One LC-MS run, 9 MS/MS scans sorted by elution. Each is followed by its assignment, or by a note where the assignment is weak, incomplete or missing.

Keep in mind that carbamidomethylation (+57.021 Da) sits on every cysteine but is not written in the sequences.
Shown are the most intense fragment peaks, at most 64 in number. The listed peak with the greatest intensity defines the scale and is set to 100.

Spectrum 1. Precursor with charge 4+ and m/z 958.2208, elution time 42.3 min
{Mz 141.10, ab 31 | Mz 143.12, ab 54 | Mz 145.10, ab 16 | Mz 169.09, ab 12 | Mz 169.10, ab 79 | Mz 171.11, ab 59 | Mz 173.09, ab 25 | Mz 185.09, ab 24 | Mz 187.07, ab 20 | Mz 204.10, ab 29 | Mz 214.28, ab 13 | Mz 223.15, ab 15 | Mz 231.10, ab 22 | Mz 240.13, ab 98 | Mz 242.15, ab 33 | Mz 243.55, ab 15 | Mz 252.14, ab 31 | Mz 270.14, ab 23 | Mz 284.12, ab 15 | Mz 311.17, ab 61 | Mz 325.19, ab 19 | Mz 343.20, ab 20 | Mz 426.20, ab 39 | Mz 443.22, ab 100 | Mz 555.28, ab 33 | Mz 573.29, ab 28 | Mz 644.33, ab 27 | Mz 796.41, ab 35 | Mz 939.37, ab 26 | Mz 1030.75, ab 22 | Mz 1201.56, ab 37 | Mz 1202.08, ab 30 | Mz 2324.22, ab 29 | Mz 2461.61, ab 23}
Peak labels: 204.10 = y2+, 443.22 = y5+, 171.11 = b2+, 242.15 = b3+, 343.20 = b4+, 573.29 = b6+, 644.33 = b7+, 187.07 = y2-NH3+, 426.20 = y5-NH3+, 325.19 = b4-H2O+, 555.28 = b6-H2O+, 143.12 = a2+, 141.10 = int PA-CO, 145.10 = int AT-CO, 169.10 = int PA, 173.09 = int AT, 231.10 = int TE, 240.13 = int PAA, 252.14 = int PAT-H2O, 270.14 = int PAT, 311.17 = int PAAA
Leading candidate: AVATETAAVEEKAEEGKAGSLDDQPATTTTITAQPAAAN as its M+1 isotope, 55%; alternatively other, 45%

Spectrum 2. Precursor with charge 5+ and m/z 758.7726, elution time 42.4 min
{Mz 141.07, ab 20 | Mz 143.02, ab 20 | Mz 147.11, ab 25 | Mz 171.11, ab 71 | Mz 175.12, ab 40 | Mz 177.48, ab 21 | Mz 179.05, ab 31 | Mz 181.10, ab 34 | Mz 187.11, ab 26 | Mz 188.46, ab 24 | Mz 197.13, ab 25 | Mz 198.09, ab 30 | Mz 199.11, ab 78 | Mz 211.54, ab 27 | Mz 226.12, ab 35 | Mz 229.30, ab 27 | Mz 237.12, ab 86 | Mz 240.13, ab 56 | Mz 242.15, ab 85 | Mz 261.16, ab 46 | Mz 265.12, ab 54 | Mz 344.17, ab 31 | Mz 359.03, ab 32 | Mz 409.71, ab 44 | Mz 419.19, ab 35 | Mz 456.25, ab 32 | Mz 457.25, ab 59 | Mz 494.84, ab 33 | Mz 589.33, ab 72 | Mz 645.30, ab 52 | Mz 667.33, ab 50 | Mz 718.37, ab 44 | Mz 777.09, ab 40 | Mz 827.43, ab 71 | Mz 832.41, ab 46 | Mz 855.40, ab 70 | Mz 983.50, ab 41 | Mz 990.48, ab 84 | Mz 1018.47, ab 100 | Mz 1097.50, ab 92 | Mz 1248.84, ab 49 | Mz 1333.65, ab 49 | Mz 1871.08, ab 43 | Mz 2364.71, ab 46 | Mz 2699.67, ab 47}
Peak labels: 147.11 = y1+, 261.16 = y2+, 589.33 = y5+, 718.37 = y6+, 240.13 = y6+++, 1097.50 = y9+, 344.17 = b7++, 855.40 = b9+, 1018.47 = b10+, 141.07 = b2-H2O+, 198.09 = b3-H2O+, 990.48 = a10+
Leading candidate: GTGMSRPPAYPTYTPPVRPAVTETYDTYEAEKNK as its M+2 isotope, 60%; alternatively other, 40%

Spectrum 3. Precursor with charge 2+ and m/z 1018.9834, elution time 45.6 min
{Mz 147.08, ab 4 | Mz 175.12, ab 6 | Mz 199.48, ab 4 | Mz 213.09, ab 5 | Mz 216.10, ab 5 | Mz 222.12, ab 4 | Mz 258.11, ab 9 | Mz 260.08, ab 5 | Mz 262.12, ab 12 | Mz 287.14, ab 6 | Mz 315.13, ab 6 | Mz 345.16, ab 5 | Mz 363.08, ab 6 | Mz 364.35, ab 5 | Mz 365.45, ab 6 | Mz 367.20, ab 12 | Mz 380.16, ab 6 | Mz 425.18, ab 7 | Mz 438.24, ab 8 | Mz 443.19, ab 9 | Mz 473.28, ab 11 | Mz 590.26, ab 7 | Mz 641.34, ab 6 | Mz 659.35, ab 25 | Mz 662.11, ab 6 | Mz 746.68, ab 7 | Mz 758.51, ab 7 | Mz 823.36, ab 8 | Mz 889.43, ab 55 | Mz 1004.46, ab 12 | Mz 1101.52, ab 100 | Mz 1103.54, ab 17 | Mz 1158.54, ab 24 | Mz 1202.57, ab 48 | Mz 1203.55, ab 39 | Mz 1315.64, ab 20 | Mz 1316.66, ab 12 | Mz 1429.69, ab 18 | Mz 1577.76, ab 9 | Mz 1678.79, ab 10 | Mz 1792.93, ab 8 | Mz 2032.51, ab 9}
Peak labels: 175.12 = y1+, 473.28 = y4+, 659.35 = y6+, 889.43 = y8+, 1004.46 = y9+, 1101.52 = y10+, 1202.57 = y11+, 1315.64 = y12+, 1429.69 = y13+, 641.34 = y6-H2O+, 443.19 = b6-H2O+, 590.26 = b7-H2O+, 147.08 = a2+, 213.09 = int PD, 216.10 = int SAG, 258.11 = int EQ, 262.12 = int FN, 287.14 = int AGGT, 315.13 = int GEQ
Leading candidate: SSAGGTFNITPDTEGEQLGR, 90%
Elemental formula: C84H133N25O34
Bond coverage: 9 of 19
Peptide ends: one end was not made by the enzyme

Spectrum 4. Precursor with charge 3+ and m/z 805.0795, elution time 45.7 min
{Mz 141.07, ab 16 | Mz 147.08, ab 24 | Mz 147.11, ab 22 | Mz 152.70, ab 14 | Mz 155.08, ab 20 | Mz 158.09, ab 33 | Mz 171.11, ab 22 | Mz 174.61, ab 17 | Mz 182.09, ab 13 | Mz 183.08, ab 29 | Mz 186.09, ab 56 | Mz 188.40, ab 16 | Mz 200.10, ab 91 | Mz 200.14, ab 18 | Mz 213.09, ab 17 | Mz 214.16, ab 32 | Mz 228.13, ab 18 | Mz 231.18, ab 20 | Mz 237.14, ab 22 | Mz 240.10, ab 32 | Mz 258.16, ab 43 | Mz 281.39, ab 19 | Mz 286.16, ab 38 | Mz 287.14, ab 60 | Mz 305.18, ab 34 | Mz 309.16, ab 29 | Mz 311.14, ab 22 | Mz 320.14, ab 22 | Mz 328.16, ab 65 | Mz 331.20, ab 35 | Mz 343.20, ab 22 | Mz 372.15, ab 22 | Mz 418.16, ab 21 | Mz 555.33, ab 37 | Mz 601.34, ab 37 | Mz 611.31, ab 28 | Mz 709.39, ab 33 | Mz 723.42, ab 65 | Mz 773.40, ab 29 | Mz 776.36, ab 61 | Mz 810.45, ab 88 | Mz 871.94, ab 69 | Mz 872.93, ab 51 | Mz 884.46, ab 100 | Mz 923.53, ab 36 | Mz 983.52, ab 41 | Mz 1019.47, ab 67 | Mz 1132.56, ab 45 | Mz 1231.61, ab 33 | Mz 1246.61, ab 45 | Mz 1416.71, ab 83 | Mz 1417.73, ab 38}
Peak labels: 147.11 = y1+, 331.20 = y3+, 601.34 = y5+, 1019.47 = y9+, 1132.56 = y10+, 1246.61 = y11+, 1416.71 = y13+, 871.94 = y16++, 200.10 = b2+, 328.16 = b3+, 182.09 = b2-H2O+, 183.08 = b2-NH3+, 311.14 = b3-NH3+, 287.14 = int TQG, 611.31 = int PTQGLN
Leading candidate: AQQLLDPTQGLNLSESDRNPSK as its M+2 isotope, 90%
Elemental formula: C100H167N31O38
Bond coverage: 10 of 21

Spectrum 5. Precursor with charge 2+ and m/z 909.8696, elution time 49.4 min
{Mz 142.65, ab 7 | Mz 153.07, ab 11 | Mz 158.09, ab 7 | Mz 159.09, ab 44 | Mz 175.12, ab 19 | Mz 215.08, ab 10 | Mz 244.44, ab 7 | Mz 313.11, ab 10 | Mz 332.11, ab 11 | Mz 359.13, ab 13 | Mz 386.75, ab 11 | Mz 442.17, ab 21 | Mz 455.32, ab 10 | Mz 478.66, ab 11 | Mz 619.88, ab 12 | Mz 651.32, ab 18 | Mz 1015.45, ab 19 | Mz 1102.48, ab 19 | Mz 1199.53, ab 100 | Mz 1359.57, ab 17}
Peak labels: 175.12 = y1+, 651.32 = y5+, 1015.45 = y8+, 1102.48 = y9+, 1199.53 = y10+, 1359.57 = y11+, 359.13 = b3+, 158.09 = y1-NH3+, 442.17 = b4-H2O+, 159.09 = Imm-W
Leading candidate: GDWTCPSCGFSNFQR, 99%
Elemental formula: C77H107N23O25S2
Bond coverage: 7 of 14
Peptide ends: one end was not made by the enzyme

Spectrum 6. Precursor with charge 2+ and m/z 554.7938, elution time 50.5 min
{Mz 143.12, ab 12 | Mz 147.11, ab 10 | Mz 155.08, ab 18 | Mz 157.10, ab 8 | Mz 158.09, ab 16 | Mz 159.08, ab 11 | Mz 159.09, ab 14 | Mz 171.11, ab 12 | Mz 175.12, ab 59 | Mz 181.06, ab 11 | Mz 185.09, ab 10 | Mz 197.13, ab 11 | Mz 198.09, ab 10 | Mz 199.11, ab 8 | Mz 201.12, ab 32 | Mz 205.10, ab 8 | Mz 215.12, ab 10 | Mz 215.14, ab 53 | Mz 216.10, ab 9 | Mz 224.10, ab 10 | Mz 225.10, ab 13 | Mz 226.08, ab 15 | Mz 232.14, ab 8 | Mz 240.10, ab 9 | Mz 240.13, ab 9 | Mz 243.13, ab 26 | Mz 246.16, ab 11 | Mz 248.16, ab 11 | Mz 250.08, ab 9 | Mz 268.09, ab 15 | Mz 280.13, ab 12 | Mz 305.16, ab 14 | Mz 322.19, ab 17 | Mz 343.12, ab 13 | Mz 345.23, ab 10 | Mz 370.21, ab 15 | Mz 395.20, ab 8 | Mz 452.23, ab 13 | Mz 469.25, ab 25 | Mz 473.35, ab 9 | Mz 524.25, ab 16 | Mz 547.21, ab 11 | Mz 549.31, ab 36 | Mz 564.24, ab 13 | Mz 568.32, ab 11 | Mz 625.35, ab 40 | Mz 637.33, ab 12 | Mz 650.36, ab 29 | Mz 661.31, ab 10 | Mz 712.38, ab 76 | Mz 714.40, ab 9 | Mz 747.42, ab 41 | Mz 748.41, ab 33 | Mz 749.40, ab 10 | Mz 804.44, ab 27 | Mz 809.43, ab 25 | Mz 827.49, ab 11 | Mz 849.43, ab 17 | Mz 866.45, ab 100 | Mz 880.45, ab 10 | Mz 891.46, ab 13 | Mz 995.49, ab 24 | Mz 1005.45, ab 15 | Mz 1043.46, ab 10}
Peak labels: 175.12 = y1+, 322.19 = y2+, 469.25 = y3+, 568.32 = y4+, 625.35 = y5+, 712.38 = y6+, 809.43 = y7+, 866.45 = y8+, 995.49 = y9+, 243.13 = b2+, 158.09 = y1-NH3+, 305.16 = y2-NH3+, 452.23 = y3-NH3+, 849.43 = y8-NH3+, 215.14 = a2+, 155.08 = int GP, 157.10 = int GV, 185.09 = int PS
Leading candidate: LEGPSGVFFR, 99%
Elemental formula: C52H77N13O14
Bond coverage: 9 of 9
Peptide ends: one end was not made by the enzyme

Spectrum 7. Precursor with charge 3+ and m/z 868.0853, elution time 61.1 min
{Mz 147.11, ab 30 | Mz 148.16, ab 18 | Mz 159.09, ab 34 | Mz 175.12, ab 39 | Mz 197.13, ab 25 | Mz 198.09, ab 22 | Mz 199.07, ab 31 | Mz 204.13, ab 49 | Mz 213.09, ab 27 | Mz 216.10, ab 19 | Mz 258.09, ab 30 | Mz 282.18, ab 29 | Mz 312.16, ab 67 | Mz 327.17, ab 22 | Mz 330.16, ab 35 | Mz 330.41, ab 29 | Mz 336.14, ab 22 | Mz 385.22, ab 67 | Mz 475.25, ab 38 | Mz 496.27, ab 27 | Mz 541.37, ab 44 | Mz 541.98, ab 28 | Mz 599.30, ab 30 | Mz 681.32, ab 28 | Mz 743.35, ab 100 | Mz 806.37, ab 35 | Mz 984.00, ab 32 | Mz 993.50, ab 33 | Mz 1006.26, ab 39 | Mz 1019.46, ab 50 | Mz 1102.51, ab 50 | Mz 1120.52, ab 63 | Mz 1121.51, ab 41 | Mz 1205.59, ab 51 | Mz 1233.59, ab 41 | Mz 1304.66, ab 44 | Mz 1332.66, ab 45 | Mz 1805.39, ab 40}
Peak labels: 147.11 = y1+, 204.13 = y2+, 475.25 = y5+, 385.22 = b3+, 743.35 = b6+, 1019.46 = b8+, 1120.52 = b9+, 1233.59 = b10+, 1332.66 = b11+, 1102.51 = b9-H2O+, 1205.59 = a10+, 1304.66 = a11+, 159.09 = Imm-W
Leading candidate: RIDGWDFETIVPCHGETIVGDGK as its M+1 isotope, 90%
Elemental formula: C114H173N31O37S
Bond coverage: 9 of 22

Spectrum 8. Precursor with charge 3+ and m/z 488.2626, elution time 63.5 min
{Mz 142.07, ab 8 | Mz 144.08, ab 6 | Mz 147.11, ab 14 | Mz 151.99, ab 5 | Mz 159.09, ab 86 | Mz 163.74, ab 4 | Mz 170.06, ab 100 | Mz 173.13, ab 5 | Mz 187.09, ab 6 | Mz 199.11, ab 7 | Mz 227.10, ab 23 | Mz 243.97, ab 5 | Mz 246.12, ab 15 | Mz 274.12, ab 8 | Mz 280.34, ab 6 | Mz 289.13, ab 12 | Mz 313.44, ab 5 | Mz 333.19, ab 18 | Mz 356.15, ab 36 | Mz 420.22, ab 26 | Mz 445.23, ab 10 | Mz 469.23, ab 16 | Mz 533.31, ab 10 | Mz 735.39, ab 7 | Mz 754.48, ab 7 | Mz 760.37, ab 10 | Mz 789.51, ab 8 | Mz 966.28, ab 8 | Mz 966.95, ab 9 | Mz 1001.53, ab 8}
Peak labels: 147.11 = y1+, 333.19 = y2+, 420.22 = y3+, 533.31 = y4+, 1001.53 = y8+, 445.23 = b3-NH3+, 356.15 = int PEE, 469.23 = int PEEL, 159.09 = Imm-W
Leading candidate: WFKPEELISWK, 99%
Elemental formula: C73H103N15O17
Bond coverage: 5 of 10
Peptide ends: one end was not made by the enzyme

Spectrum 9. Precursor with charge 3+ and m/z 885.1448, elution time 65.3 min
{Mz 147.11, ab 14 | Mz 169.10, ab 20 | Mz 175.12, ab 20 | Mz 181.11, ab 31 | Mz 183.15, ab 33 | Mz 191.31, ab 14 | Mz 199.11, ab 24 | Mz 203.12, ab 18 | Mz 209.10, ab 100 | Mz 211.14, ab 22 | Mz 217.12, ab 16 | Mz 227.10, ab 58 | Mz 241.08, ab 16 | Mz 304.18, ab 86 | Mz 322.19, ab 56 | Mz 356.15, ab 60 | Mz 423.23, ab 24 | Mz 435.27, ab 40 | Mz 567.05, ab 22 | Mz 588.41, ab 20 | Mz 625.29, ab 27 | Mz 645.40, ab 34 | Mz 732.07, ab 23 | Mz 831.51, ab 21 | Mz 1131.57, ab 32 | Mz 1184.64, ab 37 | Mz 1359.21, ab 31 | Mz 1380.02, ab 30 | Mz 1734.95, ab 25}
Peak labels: 147.11 = y1+, 1184.64 = y10+, 209.10 = b2+, 322.19 = b3+, 435.27 = b4+, 645.40 = b6+, 304.18 = b3-H2O+, 181.11 = a2+, 183.15 = int LP-CO, 199.11 = int PE-CO, 211.14 = int LP, 227.10 = int PE, 356.15 = int PEE
Leading candidate: HALLPIPEEPLEEPKVDLEDLQK as its M+1 isotope, 90%
Elemental formula: C120H194N28O39
Bond coverage: 6 of 22

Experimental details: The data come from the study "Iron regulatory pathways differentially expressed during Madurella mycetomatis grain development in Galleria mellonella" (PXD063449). Organism of origin: Madurella mycetomatis. The sample: strain: MM55; material: mycelia; treatment: iron limitation; time: 7 days; medium: iron-deplete yeast nitrogen base with glucose and glutamine, pH 6.5; extract: SDS lysate, FASP tryptic digest. Cleaved with trypsin. The spectra come from Q Exactive, and fragmentation was by HCD.